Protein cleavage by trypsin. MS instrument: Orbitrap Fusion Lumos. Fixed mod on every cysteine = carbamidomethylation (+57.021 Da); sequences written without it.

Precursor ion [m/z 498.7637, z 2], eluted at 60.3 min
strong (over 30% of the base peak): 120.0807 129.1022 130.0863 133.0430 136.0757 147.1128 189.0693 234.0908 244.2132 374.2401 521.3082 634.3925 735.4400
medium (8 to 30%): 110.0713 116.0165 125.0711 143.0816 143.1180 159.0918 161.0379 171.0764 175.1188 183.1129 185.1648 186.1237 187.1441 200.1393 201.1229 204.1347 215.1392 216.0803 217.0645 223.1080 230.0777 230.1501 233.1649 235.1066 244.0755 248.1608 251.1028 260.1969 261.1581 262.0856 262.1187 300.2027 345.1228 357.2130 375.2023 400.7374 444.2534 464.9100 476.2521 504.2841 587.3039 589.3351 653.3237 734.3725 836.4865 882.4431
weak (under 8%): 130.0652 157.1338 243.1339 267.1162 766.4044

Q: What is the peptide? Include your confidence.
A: CTTLFNLK
How sure: high, 99%

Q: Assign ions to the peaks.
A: 120.0807: imm. F | 129.1022: y1-H2O+ | 130.0863: y1-NH3+ | 133.0430: a1+ | 147.1128: y1+ | 187.1441: int TL-CO | 215.1392: int TL | 234.0908: a2+ | 244.0755: b2-H2O+ | 260.1969: y2+ | 261.1581: y4++ | 262.0856: b2+ | 262.1187: int FN | 345.1228: b3-H2O+ | 357.2130: y3-NH3+ | 374.2401: y3+ | 375.2023: int LFN | 476.2521: int TLFN | 504.2841: y4-NH3+ | 521.3082: y4+ | 634.3925: y5+ | 735.4400: y6+ | 836.4865: y7+

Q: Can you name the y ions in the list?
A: y1, y2, y3, y4, y5, y6 and y7.

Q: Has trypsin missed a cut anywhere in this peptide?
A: No, none.